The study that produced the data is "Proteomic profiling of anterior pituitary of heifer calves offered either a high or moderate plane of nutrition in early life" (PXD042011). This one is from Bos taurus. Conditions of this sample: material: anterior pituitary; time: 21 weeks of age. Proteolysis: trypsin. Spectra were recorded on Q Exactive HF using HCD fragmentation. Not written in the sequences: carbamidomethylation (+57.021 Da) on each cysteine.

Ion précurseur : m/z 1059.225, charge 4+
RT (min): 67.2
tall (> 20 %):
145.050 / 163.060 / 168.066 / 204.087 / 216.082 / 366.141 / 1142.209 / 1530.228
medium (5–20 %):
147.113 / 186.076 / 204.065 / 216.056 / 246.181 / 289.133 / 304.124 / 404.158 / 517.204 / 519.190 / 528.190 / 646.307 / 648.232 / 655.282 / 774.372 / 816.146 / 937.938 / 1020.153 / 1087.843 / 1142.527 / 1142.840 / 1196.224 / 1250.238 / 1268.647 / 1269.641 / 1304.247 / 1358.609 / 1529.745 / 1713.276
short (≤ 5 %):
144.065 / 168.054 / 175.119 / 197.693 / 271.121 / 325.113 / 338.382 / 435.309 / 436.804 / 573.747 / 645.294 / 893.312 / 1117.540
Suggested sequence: CKDDEFTHLYTLIVRPN[Glycan:HexNAc2Hex6]NTYEVK
Certainty: good
Formula: C179H281N35O80S | Share of listed intensity explained: 41% | Cleavages seen: 9 of 22 | Source protein: Calreticulin (CALR, P52193) | Residues: 163-185 | Species: Bos taurus | Observed mass: 4232.871 Da
Ions assigned: HexNAc at 204.087, HexNAc-2H2O at 168.066, HexHexNAc at 366.141, y2 at 246.181, Y1³⁺ at 1020.153, HexNAc-H2O at 186.076, y1 at 147.113, b2 at 289.133, Hex2HexNAc at 528.190, Y1²⁺ at 1529.745, b10²⁺ at 655.282, b5 at 648.232, Y2³⁺ at 1087.843, b8²⁺ at 517.204, b3 at 404.158, b4 at 519.190, Y2⁴⁺ at 816.146, b2-H2O at 271.121, b9²⁺ at 573.747, HexNAc fragment at 144.065